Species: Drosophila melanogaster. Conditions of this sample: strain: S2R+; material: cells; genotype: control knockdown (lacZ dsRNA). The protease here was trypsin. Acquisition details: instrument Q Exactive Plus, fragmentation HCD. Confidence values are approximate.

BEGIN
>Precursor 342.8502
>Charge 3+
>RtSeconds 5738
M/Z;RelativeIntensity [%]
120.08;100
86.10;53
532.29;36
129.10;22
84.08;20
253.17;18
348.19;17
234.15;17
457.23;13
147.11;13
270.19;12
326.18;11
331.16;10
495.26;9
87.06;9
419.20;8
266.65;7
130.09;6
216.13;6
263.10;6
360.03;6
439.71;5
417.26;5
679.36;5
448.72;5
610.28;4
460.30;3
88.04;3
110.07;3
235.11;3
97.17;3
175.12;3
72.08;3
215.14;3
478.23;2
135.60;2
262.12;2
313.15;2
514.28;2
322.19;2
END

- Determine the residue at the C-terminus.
  It is lysine (K).

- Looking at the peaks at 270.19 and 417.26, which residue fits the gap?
  Here the gap is 147.07, a match for phenylalanine (F) with its residue mass of 147.07.

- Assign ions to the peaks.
  y1 147.11, y2 234.15, y3 348.19, y4 495.26, y5 610.28, y7^2+ 457.23, b2 270.19, b2^2+ 135.60, b3 417.26, b4 532.29, b4^2+ 266.65, b5 679.36, y1-H2O 129.10, y1-NH3 130.09, y2-H2O 216.13, y3-NH3 331.16, y4-NH3 478.23, y7-NH3^2+ 448.72, b2-NH3 253.17, b4-H2O 514.28, int. FD-CO 235.11, int. FN 262.12, int. FD 263.10, int. RFD 419.20, K-NH3 immonium 84.08, L/I immonium 86.10, N immonium 87.06, D immonium 88.04, F immonium 120.08

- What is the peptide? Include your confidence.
  LRFDFNSK - 99%

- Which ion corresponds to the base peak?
  Identity of m/z 120.08: F immonium - the immonium ion of phenylalanine.

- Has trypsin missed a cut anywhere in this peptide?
  n = 1; after R2.

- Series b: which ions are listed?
  b2, b3, b4 and b5.